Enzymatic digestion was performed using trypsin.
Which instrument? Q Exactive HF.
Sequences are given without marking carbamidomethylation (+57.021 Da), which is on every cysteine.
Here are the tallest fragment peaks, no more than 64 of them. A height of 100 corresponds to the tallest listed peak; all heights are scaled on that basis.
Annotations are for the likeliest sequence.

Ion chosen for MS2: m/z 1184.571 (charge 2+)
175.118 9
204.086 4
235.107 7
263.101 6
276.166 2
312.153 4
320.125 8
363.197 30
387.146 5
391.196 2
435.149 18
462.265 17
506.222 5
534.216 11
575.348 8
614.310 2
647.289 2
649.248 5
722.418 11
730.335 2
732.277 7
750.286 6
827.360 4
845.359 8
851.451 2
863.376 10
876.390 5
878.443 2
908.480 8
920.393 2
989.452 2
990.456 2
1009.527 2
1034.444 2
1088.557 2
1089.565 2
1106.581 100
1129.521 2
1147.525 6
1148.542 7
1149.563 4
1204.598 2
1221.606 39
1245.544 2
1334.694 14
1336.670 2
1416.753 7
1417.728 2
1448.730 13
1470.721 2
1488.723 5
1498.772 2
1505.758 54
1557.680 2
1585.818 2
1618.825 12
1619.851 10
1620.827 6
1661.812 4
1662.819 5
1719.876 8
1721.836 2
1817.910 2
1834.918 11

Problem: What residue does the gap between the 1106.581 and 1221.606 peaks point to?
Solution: It works out to 115.025, which fits aspartate (D) (residue mass 115.027).

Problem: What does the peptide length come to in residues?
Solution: Its length is 22 residues.

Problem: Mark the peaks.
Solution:
1106.581: y(10)
1505.758: y(14)
1221.606: y(11)
363.197: y(3)
435.149: b(4)
462.265: y(4)
1334.694: y(12)
1448.730: y(13)
1618.825: y(15)
534.216: b(5)
722.418: y(6)
1834.918: y(17)
863.376: b(8)
175.118: y(1)
845.359: b(8)-H2O
908.480: y(8)
1719.876: y(16)
575.348: y(5)
320.125: b(3)
235.107: a(2)
732.277: b(7)-H2O
1147.525: b(11)
750.286: b(7)
263.101: b(2)
387.146: internal-GDVD
1488.723: y(14)-NH3
506.222: a(5)
649.248: b(6)
1089.565: y(10)-NH3
1204.598: y(11)-NH3
1129.521: b(11)-H2O
1088.557: y(10)-H2O
1009.527: y(9)
276.166: y(2)
1817.910: y(17)-NH3
851.451: y(7)
920.393: b(9)
1034.444: b(10)

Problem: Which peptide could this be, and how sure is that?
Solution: DFGDVDTLGNLDPTGEFIVSTR, confident

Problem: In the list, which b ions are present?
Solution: b2, b3, b4, b5, b6, b7, b8, b9, b10 and b11.